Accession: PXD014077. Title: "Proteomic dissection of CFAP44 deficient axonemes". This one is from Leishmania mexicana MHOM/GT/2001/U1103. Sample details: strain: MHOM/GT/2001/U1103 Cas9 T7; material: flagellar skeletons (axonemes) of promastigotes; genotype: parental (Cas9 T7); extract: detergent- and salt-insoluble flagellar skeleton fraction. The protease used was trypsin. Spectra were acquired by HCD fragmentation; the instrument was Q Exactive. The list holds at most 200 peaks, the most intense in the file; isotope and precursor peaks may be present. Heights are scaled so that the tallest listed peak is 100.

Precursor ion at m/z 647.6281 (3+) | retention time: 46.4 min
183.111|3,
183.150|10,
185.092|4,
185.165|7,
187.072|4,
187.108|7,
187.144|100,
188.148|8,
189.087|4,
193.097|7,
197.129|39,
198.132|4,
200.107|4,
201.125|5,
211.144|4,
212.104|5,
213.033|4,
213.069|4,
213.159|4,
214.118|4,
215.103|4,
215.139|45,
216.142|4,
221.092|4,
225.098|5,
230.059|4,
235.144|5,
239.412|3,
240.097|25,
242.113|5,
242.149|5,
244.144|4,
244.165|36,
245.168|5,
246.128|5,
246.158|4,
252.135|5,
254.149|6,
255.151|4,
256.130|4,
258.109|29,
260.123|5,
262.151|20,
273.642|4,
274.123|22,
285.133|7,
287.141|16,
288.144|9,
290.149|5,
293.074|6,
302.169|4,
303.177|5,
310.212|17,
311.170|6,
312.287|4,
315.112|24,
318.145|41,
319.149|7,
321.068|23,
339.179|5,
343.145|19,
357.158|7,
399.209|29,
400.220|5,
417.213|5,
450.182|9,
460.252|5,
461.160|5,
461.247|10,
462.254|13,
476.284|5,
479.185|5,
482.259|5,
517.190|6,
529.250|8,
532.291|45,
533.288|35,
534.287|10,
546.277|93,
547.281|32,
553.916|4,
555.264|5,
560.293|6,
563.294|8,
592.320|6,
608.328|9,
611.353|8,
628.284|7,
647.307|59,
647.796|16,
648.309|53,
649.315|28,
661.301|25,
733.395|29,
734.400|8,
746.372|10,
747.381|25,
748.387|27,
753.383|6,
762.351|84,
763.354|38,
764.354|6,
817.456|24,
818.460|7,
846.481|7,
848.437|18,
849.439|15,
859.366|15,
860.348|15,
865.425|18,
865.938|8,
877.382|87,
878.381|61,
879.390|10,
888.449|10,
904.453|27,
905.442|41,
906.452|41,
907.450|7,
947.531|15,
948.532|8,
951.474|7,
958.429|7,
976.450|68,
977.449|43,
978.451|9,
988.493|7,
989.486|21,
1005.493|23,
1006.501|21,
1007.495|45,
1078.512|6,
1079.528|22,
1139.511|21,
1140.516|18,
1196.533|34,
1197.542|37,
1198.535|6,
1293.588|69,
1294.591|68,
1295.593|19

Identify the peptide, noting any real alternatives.
ITLC[+57.0215]C[+57.0215]PGYVDTDFHSR (near certain, 99%)

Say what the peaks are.
187.108 -> internal VD-CO, 187.144 -> a2, 188.148 -> a2 M+1, 193.097 -> internal GY-CO, 197.129 -> b2-H2O, 198.132 -> b2-H2O M+1, 200.107 -> y3++, 215.103 -> internal VD, 215.139 -> b2, 216.142 -> b2 M+1, 221.092 -> internal GY, 225.098 -> internal HS, 244.144 -> y2-H2O, 246.128 -> internal LC[+57.0215]-CO, 262.151 -> y2, 273.642 -> y4++, 274.123 -> internal LC[+57.0215], 285.133 -> internal FH, 293.074 -> internal C[+57.0215]C[+57.0215]-CO, 310.212 -> b3-H2O, 315.112 -> internal C[+57.0215]PG, 318.145 -> internal PGY, 319.149 -> internal PGY M+1, 321.068 -> internal C[+57.0215]C[+57.0215], 399.209 -> y3, 417.213 -> internal PGYV, 529.250 -> y4-NH3, 546.277 -> y4, 547.281 -> y4 M+1, 661.301 -> y5, 762.351 -> y6, 763.354 -> y6 M+1, 764.354 -> y6 M+2, 859.366 -> y7-H2O, 860.348 -> y7-NH3, 877.382 -> y7, 878.381 -> y7 M+1, 879.390 -> y7 M+2, 958.429 -> y8-H2O, 976.450 -> y8, 977.449 -> y8 M+1, 978.451 -> y8 M+2, 1139.511 -> y9, 1140.516 -> y9 M+1, 1196.533 -> y10, 1197.542 -> y10 M+1, 1293.588 -> y11, 1294.591 -> y11 M+1, 1295.593 -> y11 M+2

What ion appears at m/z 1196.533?
For m/z 1196.533, the assignment is y10: the last 10 residues (GYVDTDFHSR), charge 1+.